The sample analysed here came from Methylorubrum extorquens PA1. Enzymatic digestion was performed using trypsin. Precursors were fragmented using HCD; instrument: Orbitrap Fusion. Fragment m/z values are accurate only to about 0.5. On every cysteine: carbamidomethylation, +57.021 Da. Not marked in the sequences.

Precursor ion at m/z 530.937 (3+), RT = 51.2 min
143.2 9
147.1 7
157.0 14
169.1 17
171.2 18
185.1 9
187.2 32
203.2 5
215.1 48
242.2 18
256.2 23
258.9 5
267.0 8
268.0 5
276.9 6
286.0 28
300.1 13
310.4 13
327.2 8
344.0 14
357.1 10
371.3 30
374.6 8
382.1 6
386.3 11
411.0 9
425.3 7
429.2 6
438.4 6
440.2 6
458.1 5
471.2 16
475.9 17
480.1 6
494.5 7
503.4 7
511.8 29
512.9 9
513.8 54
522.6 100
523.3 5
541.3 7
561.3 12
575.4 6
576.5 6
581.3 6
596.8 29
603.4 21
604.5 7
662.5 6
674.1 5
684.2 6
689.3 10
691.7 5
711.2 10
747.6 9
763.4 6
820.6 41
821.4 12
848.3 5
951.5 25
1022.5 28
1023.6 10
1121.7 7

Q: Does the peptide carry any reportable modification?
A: No modifications to list.

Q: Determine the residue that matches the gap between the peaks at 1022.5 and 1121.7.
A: A residue mass of 99.1, that of valine (V), matches the observed gap of 99.2.

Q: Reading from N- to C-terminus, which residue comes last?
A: K, lysine.

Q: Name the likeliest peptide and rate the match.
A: VDALAVAMGTSHGAYK
Confidence: very high, 99%

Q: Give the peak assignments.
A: {"y1": 147.1, "a2": 187.2, "b2": 215.1, "b3": 286.0, "y2": 310.4, "a4": 371.3, "b8 2+": 386.3, "y8 2+": 411.0, "y4": 438.4, "y10 2+": 511.8, "y11 2+": 561.3, "y5": 575.4, "y12 2+ or b13-H2O 2+": 596.8, "y6": 662.5, "y14 2+": 689.3, "y7": 763.4, "y8": 820.6, "y8 13C": 821.4, "y9": 951.5, "y10": 1022.5, "y10 13C": 1023.6, "y11": 1121.7}

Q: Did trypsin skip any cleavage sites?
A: Zero.